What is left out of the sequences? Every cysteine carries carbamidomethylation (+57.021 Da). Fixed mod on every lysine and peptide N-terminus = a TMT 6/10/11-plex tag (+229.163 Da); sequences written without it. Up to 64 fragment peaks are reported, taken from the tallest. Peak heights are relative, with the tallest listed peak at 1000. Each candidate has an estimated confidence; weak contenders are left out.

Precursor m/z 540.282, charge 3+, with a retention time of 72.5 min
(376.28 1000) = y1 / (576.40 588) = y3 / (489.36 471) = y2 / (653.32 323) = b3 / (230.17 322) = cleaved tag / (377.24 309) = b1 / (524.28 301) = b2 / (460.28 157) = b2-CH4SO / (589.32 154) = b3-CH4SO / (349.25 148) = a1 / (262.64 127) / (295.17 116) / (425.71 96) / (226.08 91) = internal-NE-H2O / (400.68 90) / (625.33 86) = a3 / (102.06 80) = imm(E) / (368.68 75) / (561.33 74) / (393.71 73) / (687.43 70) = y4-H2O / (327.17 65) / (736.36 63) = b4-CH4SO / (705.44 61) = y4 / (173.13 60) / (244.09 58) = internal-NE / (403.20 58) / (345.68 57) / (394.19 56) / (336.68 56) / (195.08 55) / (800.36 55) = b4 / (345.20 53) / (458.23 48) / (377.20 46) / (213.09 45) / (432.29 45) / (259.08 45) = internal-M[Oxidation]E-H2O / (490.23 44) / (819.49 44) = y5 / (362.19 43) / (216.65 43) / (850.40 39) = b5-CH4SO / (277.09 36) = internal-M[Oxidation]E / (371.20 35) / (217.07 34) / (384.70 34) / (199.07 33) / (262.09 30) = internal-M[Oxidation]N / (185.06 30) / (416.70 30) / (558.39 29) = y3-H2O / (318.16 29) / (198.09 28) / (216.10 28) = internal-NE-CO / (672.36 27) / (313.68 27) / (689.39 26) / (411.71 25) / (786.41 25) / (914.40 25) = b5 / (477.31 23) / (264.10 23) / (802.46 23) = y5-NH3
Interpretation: FM[Oxidation]EM[Oxidation]NESLK
Match confidence: 99%
Mods: oxidation on M2 and oxidation on M4; Molecular formula: C64[13C]8H117N13[15N]2O22S2; Calculated monoisotopic mass: 1617.8148 Da; Intensity explained: 71%; Backbone bonds with an ion: 8 of 8; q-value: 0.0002; Organism: Desulfitobacterium hafniense; Observed mass: 1617.824 Da; Order not fixed by the main ion series: none

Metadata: Sample source (organism): Desulfitobacterium hafniense DCB-2. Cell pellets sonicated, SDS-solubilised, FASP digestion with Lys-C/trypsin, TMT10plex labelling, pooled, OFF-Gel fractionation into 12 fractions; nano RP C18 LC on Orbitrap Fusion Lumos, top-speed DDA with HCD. Experimental condition: strain: DCB-2; material: cells; extract: OFF-Gel peptide fraction; fraction: 02. Proteins were subjected to digestion with trypsin. Spectra from Orbitrap Fusion Lumos, fragmentation method HCD.